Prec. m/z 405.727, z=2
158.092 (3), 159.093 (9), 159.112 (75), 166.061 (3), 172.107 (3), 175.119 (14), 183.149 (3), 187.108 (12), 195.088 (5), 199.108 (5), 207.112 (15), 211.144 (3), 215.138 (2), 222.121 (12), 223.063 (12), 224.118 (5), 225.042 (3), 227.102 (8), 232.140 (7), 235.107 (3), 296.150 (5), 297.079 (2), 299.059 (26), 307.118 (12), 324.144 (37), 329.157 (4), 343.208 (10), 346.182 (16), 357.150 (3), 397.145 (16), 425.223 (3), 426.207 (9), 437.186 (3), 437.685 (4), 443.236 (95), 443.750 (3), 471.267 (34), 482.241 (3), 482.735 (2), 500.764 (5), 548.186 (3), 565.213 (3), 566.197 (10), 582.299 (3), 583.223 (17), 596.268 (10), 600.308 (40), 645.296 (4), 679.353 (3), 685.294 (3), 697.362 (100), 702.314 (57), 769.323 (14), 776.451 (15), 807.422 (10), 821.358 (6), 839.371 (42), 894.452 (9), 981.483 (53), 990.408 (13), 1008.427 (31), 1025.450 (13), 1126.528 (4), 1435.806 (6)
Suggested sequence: LPEGAPAR
Estimated confidence: 99%
Chemical formula: C35H59N11O11
Calculated monoisotopic mass: 809.4396 Da
Intensity explained: 22%
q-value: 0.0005
Measured neutral mass: 809.439 Da
Residues the ladder does not order: G4-A5, P6-A7
Peak annotations:
  158.092 y1-NH3
  175.119 y1
  183.149 a2
  211.144 b2
  343.208 y3
  471.267 y5
  582.299 y6-H2O
  600.308 y6
  679.353 y7-H2O
  697.362 y7

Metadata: The sample comes from Homo sapiens. Recorded for this sample: material: kidney glomeruli (laser-microdissected, FFPE biopsy); clinical group: membranous nephropathy. Digestion protease: trypsin. The spectra were recorded on Q Exactive.